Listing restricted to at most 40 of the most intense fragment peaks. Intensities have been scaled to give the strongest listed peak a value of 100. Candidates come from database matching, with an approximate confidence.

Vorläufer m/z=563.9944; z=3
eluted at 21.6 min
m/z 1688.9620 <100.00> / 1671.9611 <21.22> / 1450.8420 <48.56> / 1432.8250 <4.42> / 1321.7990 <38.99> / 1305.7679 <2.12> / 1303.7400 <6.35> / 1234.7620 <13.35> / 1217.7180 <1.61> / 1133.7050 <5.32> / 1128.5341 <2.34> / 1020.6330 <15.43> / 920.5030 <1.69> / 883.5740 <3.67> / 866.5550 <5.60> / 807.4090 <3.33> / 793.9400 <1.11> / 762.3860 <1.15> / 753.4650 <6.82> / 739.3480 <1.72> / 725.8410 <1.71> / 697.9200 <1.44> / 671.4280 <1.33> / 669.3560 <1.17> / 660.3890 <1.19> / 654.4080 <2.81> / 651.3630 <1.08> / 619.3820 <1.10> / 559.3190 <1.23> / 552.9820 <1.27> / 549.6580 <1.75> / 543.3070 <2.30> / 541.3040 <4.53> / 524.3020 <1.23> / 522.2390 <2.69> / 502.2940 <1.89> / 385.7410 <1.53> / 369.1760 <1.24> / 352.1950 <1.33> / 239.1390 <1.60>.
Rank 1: [Gln->pyro-Glu]-QKESTLHLVLRLRGG
Confidence in the match: 99%
Other candidates: none
Monoisotopic mass: 1688.9686 Da | Share of listed intensity explained: 48% | Bonds covered: 7 of 14 | Observed mass: 1688.961 Da | Residues the ladder does not order: Q1-K2, L8-V9, L10-G15
Fragment annotation:
671.4280: y6
883.5740: y8 +LV
1020.6330: y9 +H
1133.7050: y10 +L
1234.7620: y11 +T
1321.7990: y12 +S
1450.8420: y13 +E
369.1760: b3 +[Gln->pyro-Glu]-QKE
807.4090: b7
654.4080: y6-NH3
753.4650: y7-NH3
866.5550: y8-NH3
1217.7180: y11-NH3
1432.8250: y13-H2O
352.1950: internal TLH

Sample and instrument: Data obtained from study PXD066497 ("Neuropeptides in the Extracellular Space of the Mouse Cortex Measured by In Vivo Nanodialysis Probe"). Sample origin: Mus musculus. Protease treatment was omitted before the peptides were measured. The experiment used timsTOF Pro as its mass spectrometer.